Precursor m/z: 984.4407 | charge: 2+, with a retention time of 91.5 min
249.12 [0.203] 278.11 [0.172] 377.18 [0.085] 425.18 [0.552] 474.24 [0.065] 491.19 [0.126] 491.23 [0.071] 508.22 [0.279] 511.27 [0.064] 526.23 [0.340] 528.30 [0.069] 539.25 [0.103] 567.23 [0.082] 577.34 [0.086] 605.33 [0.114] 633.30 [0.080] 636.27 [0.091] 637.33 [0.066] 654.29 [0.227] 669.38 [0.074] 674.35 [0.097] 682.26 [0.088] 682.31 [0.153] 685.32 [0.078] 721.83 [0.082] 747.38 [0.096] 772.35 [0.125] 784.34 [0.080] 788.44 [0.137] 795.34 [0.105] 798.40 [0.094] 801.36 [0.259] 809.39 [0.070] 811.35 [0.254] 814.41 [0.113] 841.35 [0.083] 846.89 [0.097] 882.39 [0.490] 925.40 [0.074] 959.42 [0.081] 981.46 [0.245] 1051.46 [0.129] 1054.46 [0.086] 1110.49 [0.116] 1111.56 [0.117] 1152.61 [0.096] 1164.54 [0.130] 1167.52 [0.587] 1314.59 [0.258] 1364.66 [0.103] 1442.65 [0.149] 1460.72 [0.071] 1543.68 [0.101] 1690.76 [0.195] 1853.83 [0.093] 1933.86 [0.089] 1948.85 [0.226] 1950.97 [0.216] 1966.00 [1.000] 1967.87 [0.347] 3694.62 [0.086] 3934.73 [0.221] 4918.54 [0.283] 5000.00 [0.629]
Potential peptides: {"NYFTQFGEVAEC(cam)MIMK": "almost certain"}
Modified residues: carbamidomethylation on C12; Elemental formula: C87H130N20O26S3; Precursor error: +2.1 ppm; Matched intensity: 47%; Bond coverage: 11 of 15; Observed mass: 1966.867 Da; Order not shown by the fragments: C12-K16
What each peak is:
249.12 [0.203] [unknown] 278.11 [0.172] [b2] 377.18 [0.085] [unknown] 425.18 [0.552] [b3] 474.24 [0.065] [unknown] 491.19 [0.126] [unknown] 491.23 [0.071] [y8^2] 508.22 [0.279] [b4-H2O] 511.27 [0.064] [unknown] 526.23 [0.340] [b4] 528.30 [0.069] [unknown] 539.25 [0.103] [unknown] 567.23 [0.082] [unknown] 577.34 [0.086] [unknown] 605.33 [0.114] [unknown] 633.30 [0.080] [unknown] 636.27 [0.091] [b5-H2O] 637.33 [0.066] [unknown] 654.29 [0.227] [b5] 669.38 [0.074] [unknown] 674.35 [0.097] [unknown] 682.26 [0.088] [unknown] 682.31 [0.153] [y5] 685.32 [0.078] [unknown] 721.83 [0.082] [y12^2] 747.38 [0.096] [unknown] 772.35 [0.125] [y13^2] 784.34 [0.080] [unknown] 788.44 [0.137] [unknown] 795.34 [0.105] [unknown] 798.40 [0.094] [unknown] 801.36 [0.259] [b6] 809.39 [0.070] [unknown] 811.35 [0.254] [y6] 814.41 [0.113] [unknown] 841.35 [0.083] [b7-NH3] 846.89 [0.097] [unknown] 882.39 [0.490] [y7] 925.40 [0.074] [unknown] 959.42 [0.081] [unknown] 981.46 [0.245] [y8] 1051.46 [0.129] [unknown] 1054.46 [0.086] [unknown] 1110.49 [0.116] [y9] 1111.56 [0.117] [unknown] 1152.61 [0.096] [unknown] 1164.54 [0.130] [unknown] 1167.52 [0.587] [y10] 1314.59 [0.258] [y11] 1364.66 [0.103] [unknown] 1442.65 [0.149] [y12] 1460.72 [0.071] [unknown] 1543.68 [0.101] [y13] 1690.76 [0.195] [y14] 1853.83 [0.093] [y15] 1933.86 [0.089] [unknown] 1948.85 [0.226] [unknown] 1950.97 [0.216] [unknown] 1966.00 [1.000] [unknown] 1967.87 [0.347] [prec] 3694.62 [0.086] [unknown] 3934.73 [0.221] [unknown] 4918.54 [0.283] [unknown] 5000.00 [0.629] [unknown]

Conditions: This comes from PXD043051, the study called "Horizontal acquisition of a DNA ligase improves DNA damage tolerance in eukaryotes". This one is from Adineta vaga. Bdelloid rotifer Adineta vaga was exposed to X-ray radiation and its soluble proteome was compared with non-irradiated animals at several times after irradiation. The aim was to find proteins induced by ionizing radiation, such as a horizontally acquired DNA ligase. Conditions of this sample: material: whole animal soluble protein extract. Proteins were subjected to digestion with trypsin. The experiment used timsTOF Pro as its mass spectrometer.